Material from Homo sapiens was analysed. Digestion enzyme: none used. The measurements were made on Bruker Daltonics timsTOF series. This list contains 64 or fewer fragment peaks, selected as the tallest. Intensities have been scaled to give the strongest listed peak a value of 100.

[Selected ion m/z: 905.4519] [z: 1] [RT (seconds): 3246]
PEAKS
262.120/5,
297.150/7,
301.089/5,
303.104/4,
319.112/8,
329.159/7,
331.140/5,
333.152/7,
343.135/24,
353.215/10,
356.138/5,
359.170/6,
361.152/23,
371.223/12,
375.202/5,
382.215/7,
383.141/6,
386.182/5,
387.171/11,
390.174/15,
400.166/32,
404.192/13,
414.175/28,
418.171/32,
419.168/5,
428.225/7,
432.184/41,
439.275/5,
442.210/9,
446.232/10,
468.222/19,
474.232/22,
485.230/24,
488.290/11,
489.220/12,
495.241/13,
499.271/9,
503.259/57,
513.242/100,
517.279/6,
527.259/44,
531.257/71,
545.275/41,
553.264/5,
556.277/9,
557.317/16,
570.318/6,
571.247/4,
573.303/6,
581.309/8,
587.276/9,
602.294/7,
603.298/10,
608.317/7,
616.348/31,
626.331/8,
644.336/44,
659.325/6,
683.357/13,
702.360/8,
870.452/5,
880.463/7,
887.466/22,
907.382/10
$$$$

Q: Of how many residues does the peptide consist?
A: Residue count: 9.

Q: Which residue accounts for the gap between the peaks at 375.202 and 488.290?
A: Between the peaks lies a gap of 113.088, matching leucine or isoleucine (L/I), for which the residue mass is 113.084.

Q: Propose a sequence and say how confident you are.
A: AVCGSLIGW, probability 99%

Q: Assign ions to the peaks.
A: 513.24 (b6-H2O), 531.26 (b6), 503.26 (a6), 644.34 (b7), 418.17 (b5), 400.17 (b5-H2O), 616.35 (a7), 361.15 (internal-CGSL), 887.47 (parent-H2O), 557.32 (y5-H2O), 390.17 (a5), 683.36 (b8-H2O), 371.22 (internal-GSLI), 488.29 (y4), 626.33 (b7-H2O), 331.14 (b4), 262.12 (y2), 419.17 (b5 iso1), 375.20 (y3)

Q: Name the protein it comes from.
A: Integrin beta-1 (ITGB1, P05556), residues 259 to 267.

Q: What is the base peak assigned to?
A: m/z 513.242 is b6-H2O: the first 6 residues (AVCGSL), charge 1+ after loss of water.